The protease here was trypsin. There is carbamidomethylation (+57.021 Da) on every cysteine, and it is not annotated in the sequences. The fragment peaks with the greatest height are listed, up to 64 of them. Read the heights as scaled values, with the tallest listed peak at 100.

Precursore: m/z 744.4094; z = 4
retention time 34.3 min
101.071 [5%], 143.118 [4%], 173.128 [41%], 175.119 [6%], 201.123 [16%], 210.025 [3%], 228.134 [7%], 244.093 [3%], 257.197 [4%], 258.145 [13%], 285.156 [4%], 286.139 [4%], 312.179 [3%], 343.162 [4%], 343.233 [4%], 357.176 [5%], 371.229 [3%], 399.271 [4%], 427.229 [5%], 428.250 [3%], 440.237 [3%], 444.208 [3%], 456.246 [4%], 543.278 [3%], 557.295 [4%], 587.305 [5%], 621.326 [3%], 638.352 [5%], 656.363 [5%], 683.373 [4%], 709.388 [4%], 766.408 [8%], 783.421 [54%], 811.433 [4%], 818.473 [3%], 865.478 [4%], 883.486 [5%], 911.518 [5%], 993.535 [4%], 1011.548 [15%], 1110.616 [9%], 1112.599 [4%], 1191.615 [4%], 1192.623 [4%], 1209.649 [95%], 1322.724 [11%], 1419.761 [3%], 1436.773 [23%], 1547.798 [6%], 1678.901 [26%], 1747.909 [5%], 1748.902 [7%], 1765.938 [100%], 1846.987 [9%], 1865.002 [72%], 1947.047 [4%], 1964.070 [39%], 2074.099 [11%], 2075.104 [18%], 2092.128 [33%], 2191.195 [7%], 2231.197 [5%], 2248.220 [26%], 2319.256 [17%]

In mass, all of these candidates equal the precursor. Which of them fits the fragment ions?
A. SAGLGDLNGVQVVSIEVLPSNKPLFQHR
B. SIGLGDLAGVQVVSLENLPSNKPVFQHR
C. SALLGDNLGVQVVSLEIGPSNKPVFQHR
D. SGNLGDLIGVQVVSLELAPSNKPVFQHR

SIGLGDLAGVQVVSLENLPSNKPVFQHR, candidate B. b and y ion matches: 4 for A, 26 for B, 12 for C and 9 for D.

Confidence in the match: firm, 99%
Fragment assignments:
ion	m/z
y10	1209.649
y16	1865.002
y6	783.421
a2	173.128
y17	1964.070
y18	2092.128
y20	2248.220
y14	1678.901
y12	1436.773
y18-NH3	2075.104
y21	2319.256
b2	201.123
b11	1011.548
b3	258.145
y11	1322.724
b12	1110.616
y16-H2O	1846.987
b9-H2O	766.408
y15-NH3	1748.902
y19	2191.195
internal VQ	228.134
y1	175.119
y13-H2O	1547.798
internal LEN	357.176
internal PSNK	427.229
y15-H2O	1747.909
immonium Q	101.071
b7-H2O	638.352
y4	587.305
y7	911.518
b7	656.363
y20-NH3	2231.197
b10	883.486
internal GLGD	343.162
b10-H2O	865.478
a4	343.233
y10-NH3	1192.623
y9	1112.599
internal GVQ	285.156
b11-H2O	993.535
y17-NH3	1947.047
internal LGD	286.139
b8-H2O	709.388
internal SLEN	444.208
b4	371.229
b5	428.250
internal EN	244.093
y12-NH3	1419.761
b6	543.278
y3	440.237
y2	312.179